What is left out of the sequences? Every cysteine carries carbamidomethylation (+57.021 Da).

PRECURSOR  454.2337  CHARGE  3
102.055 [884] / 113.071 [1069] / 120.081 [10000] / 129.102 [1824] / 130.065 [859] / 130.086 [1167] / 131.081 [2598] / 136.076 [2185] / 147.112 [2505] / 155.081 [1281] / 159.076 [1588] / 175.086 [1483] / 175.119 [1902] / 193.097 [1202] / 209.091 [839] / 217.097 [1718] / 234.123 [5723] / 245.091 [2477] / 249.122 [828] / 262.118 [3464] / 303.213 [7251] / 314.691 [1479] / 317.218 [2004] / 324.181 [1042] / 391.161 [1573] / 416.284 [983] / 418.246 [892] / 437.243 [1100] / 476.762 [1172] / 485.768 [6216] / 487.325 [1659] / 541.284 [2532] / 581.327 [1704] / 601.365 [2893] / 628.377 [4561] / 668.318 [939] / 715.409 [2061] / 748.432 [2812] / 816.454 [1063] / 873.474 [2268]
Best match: NFEPGTSPLDKR (almost certain, 99%)
Calculated mass: 1359.6783 Da | Error: +0.7 ppm | Explained intensity: 63% | Bonds covered: 8 of 11 | Organism: Bacillus atrophaeus | Measured neutral mass: 1359.679 Da | Order not fixed by the main ion series: N1-F2, P8-D10
Marked peaks: E immonium 102.055 | F immonium 120.081 | int(PG) 155.081 | y1 175.119 | a2 234.123 | b2-NH3 245.091 | b2 262.118 | y2 303.213 | y5^2 314.691 | y9^3 324.181 | b3 391.161 | y8^2 437.243 | y9-H2O^2 476.762 | y9^2 485.768 | y10-H2O^2 541.284 | y5 628.377 | y6 715.409 | y7 816.454 | y8 873.474
Another precursor seems to contribute: GTFNAVAVK, 2+, precursor 453.76. Ions: y1 147.112 | b2 159.076 | y3 317.218 | y4 416.284 | y5 487.325 | y6 601.365 | y7 748.432

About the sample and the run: Source organism: Bacillus atrophaeus ATCC 9372. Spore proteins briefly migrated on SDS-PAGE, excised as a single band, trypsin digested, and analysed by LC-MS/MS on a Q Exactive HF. Sample conditions: strain: ATCC 9372; material: spores; extract: SDS-PAGE single band, trypsin digest. Proteins were proteolysed with trypsin. Tandem mass spectra were obtained on Q Exactive HF.